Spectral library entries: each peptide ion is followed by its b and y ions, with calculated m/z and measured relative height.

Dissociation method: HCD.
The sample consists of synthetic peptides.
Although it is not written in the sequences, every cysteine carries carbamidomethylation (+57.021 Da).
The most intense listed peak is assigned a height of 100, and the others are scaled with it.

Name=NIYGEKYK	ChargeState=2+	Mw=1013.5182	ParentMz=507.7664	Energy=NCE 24
#M/Z|RA|ion
900.4825|1|y7
868.4199|2|b7
787.3985|100|y6
705.3566|1|b6
624.3351|21|y5
577.2617|1|b5
567.3137|1|y4
450.7449|8|y7++
448.2191|1|b4
438.2711|3|y3
394.2029|6|y6++
391.1976|5|b3
310.1761|2|y2
228.1343|35|b2
147.1128|2|y1

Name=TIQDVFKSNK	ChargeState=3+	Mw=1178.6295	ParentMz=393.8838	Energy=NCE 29
#M/Z|RA|ion
837.4465|42|y7
722.4196|29|y6
623.3511|100|y5
539.7982|8|y9++
483.2562|28|y8++
476.2827|43|y4
419.2269|17|y7++
361.7134|19|y6++
348.1878|52|y3
312.1792|17|y5++
261.1557|17|y2
215.1390|25|b2
147.1128|77|y1

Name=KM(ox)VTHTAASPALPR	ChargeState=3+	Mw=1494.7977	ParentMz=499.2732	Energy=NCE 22
#M/Z|RA|ion
943.4666|8|b9
883.4996|8|y9
856.4346|5|b8
782.4519|29|y8
711.4148|61|y7
684.3586|32|y13++
640.3777|49|y6
613.3126|22|b5
610.8409|7|y12++
556.2819|6|b11++
553.3456|100|y5
520.7633|2|b10++
472.2369|77|b9++
456.2929|8|y4
442.2534|9|y9++
428.7209|60|b8++
393.2024|59|b7++
391.7296|2|y8++
385.2558|3|y3
357.6838|39|b6++
320.6925|15|y6++
307.1600|15|b5++
277.1765|42|y5++
272.1717|3|y2
175.1190|1|y1

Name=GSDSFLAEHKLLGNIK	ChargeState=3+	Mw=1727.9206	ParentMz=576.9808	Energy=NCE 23
#M/Z|RA|ion
836.4568|46|y15++
792.9409|100|y14++
791.9149|4|b15++
735.4274|75|y13++
691.9114|56|y12++
618.3771|71|y11++
607.2722|6|b6
593.2986|12|b11++
561.8351|51|y10++
544.3453|12|y5
526.3166|10|y9++
494.1881|7|b5
461.7953|10|y8++
431.2613|6|y4
393.2658|4|y7++
347.1198|16|b4
260.1969|5|y2
260.0877|10|b3
147.1128|19|y1
145.0608|26|b2

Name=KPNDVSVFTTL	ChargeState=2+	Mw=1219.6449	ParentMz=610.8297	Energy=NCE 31
#M/Z|RA|ion
1089.5575|8|b10
988.5098|37|b9
887.4622|68|b8
740.3937|100|b7
641.3253|24|b6
554.2933|15|b5
545.2824|3|b10++
494.7585|7|b9++
481.2657|2|y4
455.2249|6|b4
334.1973|8|y3
233.1496|77|y2
226.1550|5|b2
132.1019|18|y1